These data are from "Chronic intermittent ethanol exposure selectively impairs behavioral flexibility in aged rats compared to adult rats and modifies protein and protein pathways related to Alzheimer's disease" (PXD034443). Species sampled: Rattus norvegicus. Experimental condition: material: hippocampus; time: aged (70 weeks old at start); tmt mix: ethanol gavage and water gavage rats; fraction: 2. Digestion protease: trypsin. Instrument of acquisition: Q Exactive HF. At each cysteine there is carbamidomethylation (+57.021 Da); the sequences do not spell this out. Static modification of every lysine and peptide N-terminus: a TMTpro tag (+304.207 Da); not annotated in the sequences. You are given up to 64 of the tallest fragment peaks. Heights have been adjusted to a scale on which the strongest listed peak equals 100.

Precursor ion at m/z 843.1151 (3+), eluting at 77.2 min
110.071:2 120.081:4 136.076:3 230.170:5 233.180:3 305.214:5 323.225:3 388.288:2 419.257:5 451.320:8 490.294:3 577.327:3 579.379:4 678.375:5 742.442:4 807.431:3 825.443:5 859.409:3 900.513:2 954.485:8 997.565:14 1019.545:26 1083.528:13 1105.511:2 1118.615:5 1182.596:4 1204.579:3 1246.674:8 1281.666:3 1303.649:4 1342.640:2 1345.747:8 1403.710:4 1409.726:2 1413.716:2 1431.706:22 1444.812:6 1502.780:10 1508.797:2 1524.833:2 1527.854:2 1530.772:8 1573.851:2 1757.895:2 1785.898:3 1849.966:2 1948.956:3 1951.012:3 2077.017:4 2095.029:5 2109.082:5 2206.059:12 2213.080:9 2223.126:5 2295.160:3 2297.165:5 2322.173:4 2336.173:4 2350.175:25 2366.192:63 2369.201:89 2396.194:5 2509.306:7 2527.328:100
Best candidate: unassigned